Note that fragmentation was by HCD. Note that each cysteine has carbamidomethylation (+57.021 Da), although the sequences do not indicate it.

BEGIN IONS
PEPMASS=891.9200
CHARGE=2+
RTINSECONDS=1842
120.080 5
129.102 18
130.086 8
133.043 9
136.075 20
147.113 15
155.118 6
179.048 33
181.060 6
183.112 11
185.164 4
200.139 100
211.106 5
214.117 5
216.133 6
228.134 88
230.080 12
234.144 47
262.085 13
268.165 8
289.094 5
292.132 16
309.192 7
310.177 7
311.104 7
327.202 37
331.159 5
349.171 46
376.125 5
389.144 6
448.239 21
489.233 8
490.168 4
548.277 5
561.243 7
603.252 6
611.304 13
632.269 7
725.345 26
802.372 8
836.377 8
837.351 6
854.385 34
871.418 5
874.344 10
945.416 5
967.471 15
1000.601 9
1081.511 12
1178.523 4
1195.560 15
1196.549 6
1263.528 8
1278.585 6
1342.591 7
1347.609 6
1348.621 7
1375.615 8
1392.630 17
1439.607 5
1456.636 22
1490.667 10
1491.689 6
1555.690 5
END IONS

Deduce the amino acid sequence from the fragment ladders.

Charge 2+ and m/z 891.9200 put the neutral mass of the precursor at 1781.825 Da.

y fragments, read from the C-terminus, starting with one water and one proton (19.018):
y1 147.113: +128.095 = K
y2 234.144: +87.031 = S
y3 349.171: +115.027 = D
y4 448.239: +99.068 = V
y5 611.304: +163.065 = Y
y6 725.345: +114.041 = N
y7 854.385: +129.040 = E
y8 967.471: +113.086 = L/I
y9 1081.511: +114.040 = N
y10 1195.560: +114.049 = N
y11 1342.591: +147.031 = M(+15.99)
y12 1456.636: +114.045 = N
y13 1555.690: +99.054 = V
Remainder from the last y ion to MH+: 227.14 = a gap, perhaps A + R, or L/I + N, or Q + V

b series, read from the N-terminus, beginning at a proton (1.007):
b2 228.134: +227.127 = a gap, perhaps A + R, or L/I + N, or Q + V
b3 327.202: +99.068 = V

From these steps alone: <227.127>VNM[Oxidation]NNLENYVDSK. I and L are not distinguished.

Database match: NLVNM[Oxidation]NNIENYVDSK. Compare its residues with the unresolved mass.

The gap of 227.127 is NL, calculated 227.127.
Peptide mass: 1781.825 Da (calculated).

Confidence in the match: 99%
Interpreted peaks: 200.14: a_2; 228.13: b_2; 234.14: y_2; 349.17: y_3; 327.20: b_3; 854.39: y_7; 725.35: y_6; 1456.64: y_12; 448.24: y_4; 136.08: imm(Y); 129.10: y_1-H2O; 1392.63: y_12-CH4SO; 147.11: y_1; 967.47: y_8; 1195.56: y_10; 262.09: internal NM[Oxidation]; 611.30: y_5; 1081.51: y_9; 836.38: y_7-H2O; 130.09: y_1-NH3; 310.18: b_3-NH3; 1342.59: y_11; 309.19: b_3-H2O; 1278.59: y_11-CH4SO; 216.13: y_2-H2O; 331.16: y_3-H2O; 214.12: internal VN; 376.13: internal NM[Oxidation]N; 1439.61: y_12-NH3; 1555.69: y_13; 211.11: b_2-NH3; 490.17: internal NM[Oxidation]NN; 1178.52: y_10-NH3